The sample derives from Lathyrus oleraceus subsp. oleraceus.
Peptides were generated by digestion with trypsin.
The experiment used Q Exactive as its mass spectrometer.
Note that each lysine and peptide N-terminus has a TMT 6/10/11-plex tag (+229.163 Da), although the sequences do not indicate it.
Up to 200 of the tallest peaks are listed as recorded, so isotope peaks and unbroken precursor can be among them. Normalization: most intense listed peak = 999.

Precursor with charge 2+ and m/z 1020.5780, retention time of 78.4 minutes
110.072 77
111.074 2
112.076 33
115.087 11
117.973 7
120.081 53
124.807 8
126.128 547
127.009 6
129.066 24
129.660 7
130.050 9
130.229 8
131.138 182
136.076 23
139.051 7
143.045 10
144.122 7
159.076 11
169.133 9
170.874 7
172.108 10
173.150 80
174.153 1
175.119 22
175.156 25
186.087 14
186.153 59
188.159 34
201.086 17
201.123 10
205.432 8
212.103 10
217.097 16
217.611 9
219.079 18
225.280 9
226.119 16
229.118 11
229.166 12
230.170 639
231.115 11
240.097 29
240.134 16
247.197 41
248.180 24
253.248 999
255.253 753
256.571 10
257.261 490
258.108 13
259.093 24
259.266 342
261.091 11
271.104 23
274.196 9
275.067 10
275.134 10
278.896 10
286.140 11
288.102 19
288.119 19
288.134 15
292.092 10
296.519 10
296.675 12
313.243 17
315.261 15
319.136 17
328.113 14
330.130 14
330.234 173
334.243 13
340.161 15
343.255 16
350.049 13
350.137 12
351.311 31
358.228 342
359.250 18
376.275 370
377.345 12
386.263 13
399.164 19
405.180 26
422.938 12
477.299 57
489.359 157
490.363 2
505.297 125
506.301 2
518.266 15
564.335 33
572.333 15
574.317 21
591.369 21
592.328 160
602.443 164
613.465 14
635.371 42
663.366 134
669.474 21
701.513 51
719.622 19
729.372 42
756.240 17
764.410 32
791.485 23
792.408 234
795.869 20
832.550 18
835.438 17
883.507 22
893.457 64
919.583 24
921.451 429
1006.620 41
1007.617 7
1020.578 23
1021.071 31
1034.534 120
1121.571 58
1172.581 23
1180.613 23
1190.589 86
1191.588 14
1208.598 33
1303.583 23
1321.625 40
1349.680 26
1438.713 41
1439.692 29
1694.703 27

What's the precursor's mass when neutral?
2039.141 Da = 2 × (m/z − 1.00728).

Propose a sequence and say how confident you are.
QFSAEEISSMVLIK (confidence 0.99)

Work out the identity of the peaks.
  230.170 tag ion
  126.128 reporter ion
  921.451 b6
  376.275 y1
  358.228 b1
  792.408 b5
  131.138 reporter ion
  330.234 a1
  602.443 y3
  592.328 b3
  489.359 y2
  663.366 b4
  505.297 b2
  1034.534 b7
  1190.589 b9-H2O
  893.457 a6
  1121.571 b8
  477.299 a2
  120.081 Imm-F
  701.513 y4
  635.371 a4
  1438.713 b11
  1006.620 y7
  1321.625 b10-H2O
  564.335 a3
  1208.598 b9
  764.410 a5
  405.180 int SSMV
  919.583 y6
  1020.578 p++
  574.317 b3-H2O
  288.119 int SAE
  359.250 y1-NH3
  832.550 y5
  330.130 int AEE
  1191.588 b9-H2O isotope
  1007.617 y7 isotope
  506.301 b2 isotope
  490.363 y2 isotope

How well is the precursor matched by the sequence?
Theoretical m/z = 1020.5762, thus error = +1.8 ppm.